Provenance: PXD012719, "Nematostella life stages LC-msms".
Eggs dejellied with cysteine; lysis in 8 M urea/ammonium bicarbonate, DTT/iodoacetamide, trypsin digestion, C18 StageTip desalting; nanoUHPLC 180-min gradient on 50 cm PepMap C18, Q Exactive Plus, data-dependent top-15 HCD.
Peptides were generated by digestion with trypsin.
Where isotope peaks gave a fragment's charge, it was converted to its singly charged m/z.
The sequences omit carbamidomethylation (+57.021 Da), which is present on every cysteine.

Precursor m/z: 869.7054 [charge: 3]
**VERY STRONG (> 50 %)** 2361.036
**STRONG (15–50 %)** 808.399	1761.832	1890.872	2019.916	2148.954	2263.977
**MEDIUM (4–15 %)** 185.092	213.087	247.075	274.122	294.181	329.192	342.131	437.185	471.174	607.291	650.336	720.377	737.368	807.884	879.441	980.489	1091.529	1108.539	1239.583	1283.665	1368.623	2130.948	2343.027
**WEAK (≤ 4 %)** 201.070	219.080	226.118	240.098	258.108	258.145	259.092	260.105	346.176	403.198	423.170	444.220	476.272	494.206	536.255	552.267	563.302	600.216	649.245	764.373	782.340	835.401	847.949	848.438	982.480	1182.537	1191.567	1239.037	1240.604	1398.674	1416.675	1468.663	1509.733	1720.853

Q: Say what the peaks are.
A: 294.18 -> y2 +FK, 552.27 -> y4 +EE, 1283.67 -> y10, 1398.67 -> y11 +D, 764.37 -> y12(2+) +E, 807.88 -> y13(2+) +S, 1761.83 -> y14 +F, 1890.87 -> y15 +E, 2019.92 -> y16 +E, 2148.95 -> y17 +E, 2263.98 -> y18 +D, 2361.04 -> y19 +P, 247.08 -> b2 +MD, 1509.73 -> y12-18, 2130.95 -> y17-18, 2343.03 -> y19-18, 219.08 -> a2, 185.09 -> internal DP-28, 213.09 -> internal DP, 259.09 -> internal EE, 342.13 -> internal PDE, 471.17 -> internal PDEE, 600.22 -> internal PDEEE

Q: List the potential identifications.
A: MDPDEEEFSEDSLREFVEEFK [very strong]